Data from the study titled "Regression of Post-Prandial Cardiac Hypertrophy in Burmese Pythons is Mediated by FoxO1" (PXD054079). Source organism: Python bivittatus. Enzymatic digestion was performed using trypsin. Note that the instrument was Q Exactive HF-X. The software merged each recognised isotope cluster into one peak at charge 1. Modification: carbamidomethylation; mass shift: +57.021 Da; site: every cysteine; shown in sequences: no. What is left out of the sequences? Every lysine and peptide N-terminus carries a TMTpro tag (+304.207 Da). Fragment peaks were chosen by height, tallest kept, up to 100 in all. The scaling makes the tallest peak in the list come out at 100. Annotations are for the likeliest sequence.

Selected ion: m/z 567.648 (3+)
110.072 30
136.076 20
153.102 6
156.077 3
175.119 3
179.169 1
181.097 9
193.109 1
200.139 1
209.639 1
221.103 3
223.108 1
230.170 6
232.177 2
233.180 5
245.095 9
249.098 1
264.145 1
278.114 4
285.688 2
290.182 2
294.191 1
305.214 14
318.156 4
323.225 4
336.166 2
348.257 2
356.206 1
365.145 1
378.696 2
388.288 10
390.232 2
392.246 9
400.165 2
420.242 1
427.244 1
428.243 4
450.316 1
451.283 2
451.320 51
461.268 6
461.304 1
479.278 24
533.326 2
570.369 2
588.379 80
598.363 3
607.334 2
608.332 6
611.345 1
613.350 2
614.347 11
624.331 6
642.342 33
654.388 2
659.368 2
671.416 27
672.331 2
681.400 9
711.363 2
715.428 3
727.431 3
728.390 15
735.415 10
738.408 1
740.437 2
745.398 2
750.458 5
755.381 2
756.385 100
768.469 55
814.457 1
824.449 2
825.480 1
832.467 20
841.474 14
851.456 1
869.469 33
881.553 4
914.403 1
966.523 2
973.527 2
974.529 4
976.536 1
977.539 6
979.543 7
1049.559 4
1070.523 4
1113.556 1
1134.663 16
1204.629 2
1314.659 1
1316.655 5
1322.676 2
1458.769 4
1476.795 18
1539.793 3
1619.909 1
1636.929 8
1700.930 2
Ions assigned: 110.072 imm. H; 136.076 imm. Y; 245.095 internal-PM[Oxidation]; 278.114 internal-YN; 305.214 whole tag; 365.145 internal-SYN; 392.246 b1; 451.283 a2; 451.320 y1; 461.268 b2-H2O; 479.278 b2; 570.369 y2-H2O; 588.379 y2; 614.347 a3; 624.331 b3-H2O; 642.342 b3; 671.416 y3-CH4SO; 728.390 a4; 735.415 y3; 756.385 b4; 768.469 y4-CH4SO; 814.457 y4-H2O; 832.467 y4; 841.474 a5; 851.456 b5-H2O; 869.469 b5; 881.553 y5-CH4SO; 966.523 b6; 1049.559 b7-CH4SO; 1113.556 b7; 1700.930 prec
Hits:
1. SSYNLPM[Oxidation]HK - 99%
Modified residues: oxidation on M7 | Matched intensity: 72% | Cleavages seen: 8 of 8 | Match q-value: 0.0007 | Stretches of unproven order: none